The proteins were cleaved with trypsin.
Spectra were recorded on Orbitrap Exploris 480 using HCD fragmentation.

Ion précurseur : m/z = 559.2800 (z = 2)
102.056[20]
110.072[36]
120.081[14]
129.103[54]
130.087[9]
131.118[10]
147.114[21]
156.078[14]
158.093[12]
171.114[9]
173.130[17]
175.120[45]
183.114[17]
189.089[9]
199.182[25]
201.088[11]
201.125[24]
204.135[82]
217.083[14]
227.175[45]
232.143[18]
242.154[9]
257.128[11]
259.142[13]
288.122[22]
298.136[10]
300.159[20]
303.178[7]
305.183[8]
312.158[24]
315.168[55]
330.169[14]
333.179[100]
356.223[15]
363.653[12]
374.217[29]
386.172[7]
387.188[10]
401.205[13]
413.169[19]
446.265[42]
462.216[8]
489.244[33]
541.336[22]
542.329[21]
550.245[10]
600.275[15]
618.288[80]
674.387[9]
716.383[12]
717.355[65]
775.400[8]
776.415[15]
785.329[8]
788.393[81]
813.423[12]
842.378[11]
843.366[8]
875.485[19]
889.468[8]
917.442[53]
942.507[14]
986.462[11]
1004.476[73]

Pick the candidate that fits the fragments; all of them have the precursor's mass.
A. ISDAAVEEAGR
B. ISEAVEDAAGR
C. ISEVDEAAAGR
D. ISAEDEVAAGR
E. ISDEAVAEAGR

Candidate B: ISEAVEDAAGR.

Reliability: confident, 99%
Matched peaks: y1 = 175.120; y2 = 232.143; y3 = 303.178; y4 = 374.217; y5 = 489.244; y6 = 618.288; y7 = 717.355; y8 = 788.393; y9 = 917.442; y10 = 1004.476; b2 = 201.125; b3 = 330.169; b4 = 401.205; y1-NH3 = 158.093; y6-H2O = 600.275; y10-H2O = 986.462; b2-H2O = 183.114; b3-H2O = 312.158; a2 = 173.130; int. AV = 171.114; int. SE-CO = 189.089; int. EA = 201.088; int. SE = 217.083; int. SEA = 288.122; int. EAV = 300.159; int. SEAV = 387.188; immonium E = 102.056